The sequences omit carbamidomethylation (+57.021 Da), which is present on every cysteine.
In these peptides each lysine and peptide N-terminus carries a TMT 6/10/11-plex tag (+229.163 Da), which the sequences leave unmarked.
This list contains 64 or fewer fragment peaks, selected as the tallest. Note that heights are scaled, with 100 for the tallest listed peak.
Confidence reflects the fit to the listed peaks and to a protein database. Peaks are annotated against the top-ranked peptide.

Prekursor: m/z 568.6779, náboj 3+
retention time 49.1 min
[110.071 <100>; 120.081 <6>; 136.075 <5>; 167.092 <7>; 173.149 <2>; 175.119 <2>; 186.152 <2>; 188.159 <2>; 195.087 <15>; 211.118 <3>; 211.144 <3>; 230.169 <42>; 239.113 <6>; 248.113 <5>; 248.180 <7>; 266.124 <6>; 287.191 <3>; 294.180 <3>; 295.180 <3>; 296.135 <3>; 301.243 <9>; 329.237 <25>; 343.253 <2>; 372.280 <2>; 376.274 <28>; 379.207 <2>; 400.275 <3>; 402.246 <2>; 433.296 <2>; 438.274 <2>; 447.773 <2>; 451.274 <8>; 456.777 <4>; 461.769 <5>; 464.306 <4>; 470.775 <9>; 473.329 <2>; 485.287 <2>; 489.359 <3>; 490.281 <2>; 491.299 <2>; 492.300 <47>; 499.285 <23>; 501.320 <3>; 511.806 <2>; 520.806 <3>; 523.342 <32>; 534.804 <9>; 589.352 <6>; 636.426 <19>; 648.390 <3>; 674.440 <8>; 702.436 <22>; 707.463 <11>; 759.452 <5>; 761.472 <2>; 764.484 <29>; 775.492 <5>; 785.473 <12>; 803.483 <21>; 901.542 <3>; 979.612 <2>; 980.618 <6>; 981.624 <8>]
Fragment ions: 110.07 (H immonium); 120.08 (F immonium); 136.08 (Y immonium); 167.09 (int HG-CO); 195.09 (int HG); 211.12 (int TH-CO); 211.14 (int PL); 230.17 (intact tag); 239.11 (int TH); 266.12 (int HGA); 296.14 (int THG); 301.24 (a1); 329.24 (b1); 376.27 (y1); 379.21 (int HGAL); 451.27 (y6^2); 461.77 (b6-H2O^2); 464.31 (a2); 470.78 (b6^2); 490.28 (b7-H2O^2); 492.30 (b2); 499.29 (b7^2); 523.34 (y2); 534.80 (b8^2); 589.35 (b3); 636.43 (y3); 674.44 (a4); 702.44 (b4); 707.46 (y4); 764.48 (y5); 775.49 (a5); 785.47 (b5-H2O); 803.48 (b5); 901.54 (y6)
Best candidate: VYPLTHGALFK (confidence 0.99)
Elemental formula: C77[13C]8H132N16[15N]2O18
Calculated monoisotopic mass: 1703.0176 Da
Precursor mass error: -3.4 ppm
Explained intensity: 86%
Bonds covered: 10 of 10
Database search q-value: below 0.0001
Source protein: CKLF-like MARVEL transmembrane domain-containing protein 7 (Cmtm7, Q9ESD6)
Location: 31-41
Stretches of unproven order: none

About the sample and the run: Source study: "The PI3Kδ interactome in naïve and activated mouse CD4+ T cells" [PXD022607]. The biological material was derived from Mus musculus. Affinity purification of biotin-tagged PI3K p110δ from primary mouse CD4+ T cells, compared with control purifications from BirA-only mice, identifies the p110δ interactome. Purifications from unstimulated and TCR-stimulated cells were compared, and the interactome of naïve CD4+ T cells was compared with that of IL-2-expanded T cell blasts. Three independent experiments were TMT10plex-labelled and pooled. Experimental condition: material: CD4+ T cell blasts; extract: streptavidin affinity purification; mixed: p110δ-AviTag vs control pull-down, unstimulated vs TCR-stimulated. Protease: trypsin. Data were collected with HCD fragmentation on Q Exactive Plus.